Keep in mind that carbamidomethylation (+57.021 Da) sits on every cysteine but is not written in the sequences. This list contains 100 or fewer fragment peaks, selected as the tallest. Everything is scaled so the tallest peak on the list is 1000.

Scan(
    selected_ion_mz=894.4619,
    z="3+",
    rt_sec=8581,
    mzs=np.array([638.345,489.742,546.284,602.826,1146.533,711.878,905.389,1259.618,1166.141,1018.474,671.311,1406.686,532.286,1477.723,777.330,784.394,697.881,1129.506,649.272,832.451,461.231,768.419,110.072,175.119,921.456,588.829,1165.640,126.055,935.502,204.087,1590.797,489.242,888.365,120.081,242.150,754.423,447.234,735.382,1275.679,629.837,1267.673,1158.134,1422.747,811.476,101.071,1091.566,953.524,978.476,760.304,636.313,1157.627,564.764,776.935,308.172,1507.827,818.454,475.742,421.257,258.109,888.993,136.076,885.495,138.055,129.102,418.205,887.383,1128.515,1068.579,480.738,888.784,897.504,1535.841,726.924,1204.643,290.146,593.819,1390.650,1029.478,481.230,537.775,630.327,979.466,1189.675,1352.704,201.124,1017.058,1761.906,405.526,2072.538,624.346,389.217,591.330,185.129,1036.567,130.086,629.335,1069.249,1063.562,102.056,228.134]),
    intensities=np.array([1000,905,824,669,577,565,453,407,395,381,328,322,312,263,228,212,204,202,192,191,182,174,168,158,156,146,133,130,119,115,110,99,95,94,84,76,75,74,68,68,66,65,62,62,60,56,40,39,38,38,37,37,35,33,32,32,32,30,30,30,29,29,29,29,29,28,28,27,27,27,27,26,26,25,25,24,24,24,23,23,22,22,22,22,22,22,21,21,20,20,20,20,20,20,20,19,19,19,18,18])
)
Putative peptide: NDRGLDLHGLLAFIQLQQCAQDR (high)
Modifications: only the fixed ones
Elemental formula: C114H185N37O36S
Intensity explained: 78%
From protein: Ly6/PLAUR domain-containing protein 3 (LYPD3, O95274)
Protein's organism: Homo sapiens
Peak assignments: {"y1": 175.119, "y2": 290.146, "y3": 418.205, "y4": 489.242, "y5": 649.272, "y6": 777.330, "y7": 905.389, "y8": 1018.474, "y9": 1146.533, "y10": 1259.618, "y11": 1406.686, "y12": 1477.723, "y13": 1590.797, "b6": 671.311, "b7": 784.394, "b8": 921.456, "b8++": 461.231, "b9": 978.476, "b9++": 489.742, "b10": 1091.566, "b10++": 546.284, "b11": 1204.643, "b11++": 602.826, "b12": 1275.679, "b12++": 638.345, "b13": 1422.747, "b13++": 711.878, "b14": 1535.841, "b14++": 768.419, "b15++": 832.451, "b16++": 888.993, "b18++": 1017.058, "y6-NH3": 760.304, "y7-H2O": 887.383, "y7-NH3": 888.365, "y9-H2O": 1128.515, "y9-NH3": 1129.506, "y9-H2O++": 564.764, "b9-H2O++": 480.738, "b9-NH3++": 481.230, "b10-NH3++": 537.775, "b11-H2O++": 593.819, "b12-H2O++": 629.335, "b12-NH3++": 629.837, "a10": 1063.562, "p-NH3+++": 888.784, "int LA": 185.129, "int IQ": 242.150, "int LHG": 308.172, "int FIQ": 389.217, "int LHGL": 421.257, "imm(Q)": 101.071, "imm(H)": 110.072, "imm(F)": 120.081}

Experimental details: The sample originates from Homo sapiens. Experimental condition: material: stimulated saliva; extract: LysC and trypsin digest; method: nano-LC C18 reversed phase, Q Exactive HF, top12 DDA HCD. The digest was prepared with trypsin. Tandem mass spectra were obtained by HCD.